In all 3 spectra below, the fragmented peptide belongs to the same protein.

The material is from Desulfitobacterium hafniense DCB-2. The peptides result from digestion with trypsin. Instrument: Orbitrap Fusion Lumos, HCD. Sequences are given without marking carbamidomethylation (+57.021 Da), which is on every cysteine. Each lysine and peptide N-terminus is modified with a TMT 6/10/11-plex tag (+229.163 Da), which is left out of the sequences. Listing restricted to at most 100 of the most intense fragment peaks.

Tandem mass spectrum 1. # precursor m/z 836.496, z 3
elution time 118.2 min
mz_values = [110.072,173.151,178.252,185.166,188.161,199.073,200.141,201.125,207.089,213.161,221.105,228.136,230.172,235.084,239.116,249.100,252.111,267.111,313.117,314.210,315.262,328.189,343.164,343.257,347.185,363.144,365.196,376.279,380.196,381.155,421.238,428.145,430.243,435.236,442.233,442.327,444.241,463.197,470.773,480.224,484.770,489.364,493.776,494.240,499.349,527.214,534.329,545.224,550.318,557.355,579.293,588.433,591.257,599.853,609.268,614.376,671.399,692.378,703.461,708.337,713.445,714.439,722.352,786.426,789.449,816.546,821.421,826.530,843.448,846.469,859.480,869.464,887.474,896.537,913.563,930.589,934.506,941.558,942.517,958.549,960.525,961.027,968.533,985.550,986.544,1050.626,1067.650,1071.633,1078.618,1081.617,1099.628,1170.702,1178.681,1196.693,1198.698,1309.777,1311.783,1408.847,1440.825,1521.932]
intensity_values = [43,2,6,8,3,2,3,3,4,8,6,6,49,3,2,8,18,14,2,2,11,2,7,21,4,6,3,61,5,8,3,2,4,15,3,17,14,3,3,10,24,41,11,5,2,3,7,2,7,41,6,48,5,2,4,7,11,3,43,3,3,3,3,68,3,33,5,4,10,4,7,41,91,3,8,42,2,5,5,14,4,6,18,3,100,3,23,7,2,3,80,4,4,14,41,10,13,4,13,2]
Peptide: LVDGGDTVLVIEHNLDVIK
How sure: 0.99
Peak annotations: 110.072 is imm H, 185.166 is int(VL-CO), 200.141 is int(NL-CO), 201.125 is int(TV), 213.161 is int(VL), 228.136 is int(NL), 230.172 is intact tag, 239.116 is int(EH-CO), 249.100 is int(EH-H2O), 252.111 is int(HN), 267.111 is int(EH), 314.210 is int(TVL), 315.262 is a1, 328.189 is int(LDV), 343.164 is int(NLD), 343.257 is b1, 363.144 is int(EHN-H2O), 365.196 is int(HNL), 376.279 is y1, 380.196 is int(IEH), 381.155 is int(EHN), 442.233 is int(NLDV), 442.327 is b2, 480.224 is int(HNLD), 489.364 is y2, 494.240 is int(IEHN), 534.329 is y7^2, 557.355 is b3, 588.433 is y3, 614.376 is b4, 671.399 is b5, 703.461 is y4, 786.426 is b6, 789.449 is b13^2, 816.546 is y5, 846.469 is b14^2, 859.480 is a7, 869.464 is b7-H2O, 887.474 is b7, 913.563 is y6-NH3, 930.589 is y6, 958.549 is a8, 960.525 is b16^2, 961.027 is b16^2 M+1, 968.533 is b8-H2O, 986.544 is b8, 1050.626 is y7-NH3, 1067.650 is y7, 1071.633 is a9, 1081.617 is b9-H2O, 1099.628 is b9, 1170.702 is a10, 1178.681 is y8-H2O, 1196.693 is y8, 1198.698 is b10, 1309.777 is y9, 1311.783 is b11, 1408.847 is y10, 1440.825 is b12, 1521.932 is y11

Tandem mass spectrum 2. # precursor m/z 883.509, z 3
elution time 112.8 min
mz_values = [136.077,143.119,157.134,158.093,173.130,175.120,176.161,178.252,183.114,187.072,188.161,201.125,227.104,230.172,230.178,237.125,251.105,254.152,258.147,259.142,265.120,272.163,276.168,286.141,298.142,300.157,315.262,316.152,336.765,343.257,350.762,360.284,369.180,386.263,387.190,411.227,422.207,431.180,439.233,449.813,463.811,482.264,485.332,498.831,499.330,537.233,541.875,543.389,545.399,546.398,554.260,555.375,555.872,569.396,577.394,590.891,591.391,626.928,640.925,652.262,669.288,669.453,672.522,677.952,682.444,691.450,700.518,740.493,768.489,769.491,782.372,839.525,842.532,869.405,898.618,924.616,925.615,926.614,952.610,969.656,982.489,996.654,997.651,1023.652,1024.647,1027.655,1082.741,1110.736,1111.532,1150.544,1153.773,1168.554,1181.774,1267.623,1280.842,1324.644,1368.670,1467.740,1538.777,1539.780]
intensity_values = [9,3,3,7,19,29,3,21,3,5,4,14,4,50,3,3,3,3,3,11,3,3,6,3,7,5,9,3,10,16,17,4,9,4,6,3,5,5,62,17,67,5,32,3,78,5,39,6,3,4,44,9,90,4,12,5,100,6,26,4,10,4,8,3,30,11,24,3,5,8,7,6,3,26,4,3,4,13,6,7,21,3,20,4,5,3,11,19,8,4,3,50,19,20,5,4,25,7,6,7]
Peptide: LKPEALAVTVGELSIDDYTR
How sure: 0.99
Peak annotations: 136.077 is imm Y, 158.093 is y1-NH3, 173.130 is int(VT-CO), 175.120 is y1, 183.114 is int(VT-H2O), 187.072 is int(GE), 201.125 is int(VT), 227.104 is int(PE), 230.172 is intact tag, 237.125 is int(YT-CO), 254.152 is int(AVT-H2O), 258.147 is int(TVG), 259.142 is y2-NH3, 265.120 is int(YT), 272.163 is int(AVT), 276.168 is y2, 286.141 is int(VGE), 298.142 is int(PEA), 300.157 is int(GEL), 315.262 is a1, 316.152 is int(SID), 343.257 is b1, 350.762 is b2^2, 387.190 is int(TVGE), 411.227 is int(PEAL), 422.207 is y3-NH3, 431.180 is int(SIDD), 439.233 is y3, 463.811 is b4^2, 482.264 is int(PEALA), 499.330 is b5^2, 537.233 is y4-NH3, 554.260 is y4, 555.872 is b6^2, 591.391 is b7^2, 640.925 is b8^2, 652.262 is y5-NH3, 669.288 is y5, 672.522 is a2, 682.444 is b9-H2O^2, 691.450 is b9^2, 700.518 is b2, 769.491 is b11^2, 782.372 is y6, 869.405 is y7, 898.618 is a4, 926.614 is b4, 969.656 is a5, 982.489 is y8, 997.651 is b5, 1082.741 is a6, 1110.736 is b6, 1111.532 is y9, 1150.544 is y10-H2O, 1153.773 is a7, 1168.554 is y10, 1181.774 is b7, 1267.623 is y11, 1280.842 is b8, 1368.670 is y12, 1467.740 is y13, 1538.777 is y14, 1539.780 is y14 M+1

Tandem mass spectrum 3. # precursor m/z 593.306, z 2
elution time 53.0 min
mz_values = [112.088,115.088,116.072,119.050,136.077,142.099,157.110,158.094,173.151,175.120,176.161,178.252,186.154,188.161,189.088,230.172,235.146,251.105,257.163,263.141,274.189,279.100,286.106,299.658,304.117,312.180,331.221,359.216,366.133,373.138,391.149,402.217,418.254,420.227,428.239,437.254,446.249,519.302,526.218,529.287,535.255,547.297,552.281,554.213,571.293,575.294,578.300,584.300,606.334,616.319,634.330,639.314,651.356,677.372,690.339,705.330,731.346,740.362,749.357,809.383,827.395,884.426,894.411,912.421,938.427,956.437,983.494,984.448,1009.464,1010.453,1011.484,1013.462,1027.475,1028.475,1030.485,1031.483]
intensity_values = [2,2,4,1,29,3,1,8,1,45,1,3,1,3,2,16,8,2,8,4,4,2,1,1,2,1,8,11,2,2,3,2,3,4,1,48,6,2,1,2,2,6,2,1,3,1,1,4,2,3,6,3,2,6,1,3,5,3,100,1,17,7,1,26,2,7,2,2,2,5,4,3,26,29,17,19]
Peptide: ESTSDYVR
How sure: 0.99
Peak annotations: 112.088 is imm R-NH3, 136.077 is imm Y, 157.110 is y1-H2O, 158.094 is y1-NH3, 175.120 is y1, 189.088 is int(ST), 230.172 is intact tag, 235.146 is int(YV-CO), 251.105 is int(DY-CO), 257.163 is y2-NH3, 263.141 is int(YV), 274.189 is y2, 279.100 is int(DY), 286.106 is int(TSD-H2O), 304.117 is int(TSD), 331.221 is a1, 359.216 is b1, 366.133 is int(SDY), 391.149 is int(STSD), 418.254 is a2, 420.227 is y3-NH3, 428.239 is b2-H2O, 437.254 is y3, 446.249 is b2, 519.302 is a3, 529.287 is b3-H2O, 535.255 is y4-NH3, 547.297 is b3, 552.281 is y4, 584.300 is precursor-H2O^2, 606.334 is a4, 616.319 is b4-H2O, 634.330 is b4, 639.314 is y5, 731.346 is b5-H2O, 740.362 is y6, 749.357 is b5, 809.383 is y7-H2O, 827.395 is y7, 884.426 is a6, 894.411 is b6-H2O, 912.421 is b6, 983.494 is a7, 1011.484 is b7

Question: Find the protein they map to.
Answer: UvrABC system protein A (uvrA, B8FYX7).

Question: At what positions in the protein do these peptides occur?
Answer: ESTSDYVR (387-394), LKPEALAVTVGELSIDDYTR (414-433), LVDGGDTVLVIEHNLDVIK (877-895).

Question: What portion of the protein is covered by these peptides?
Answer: 47 of the 940 residues, or 5%.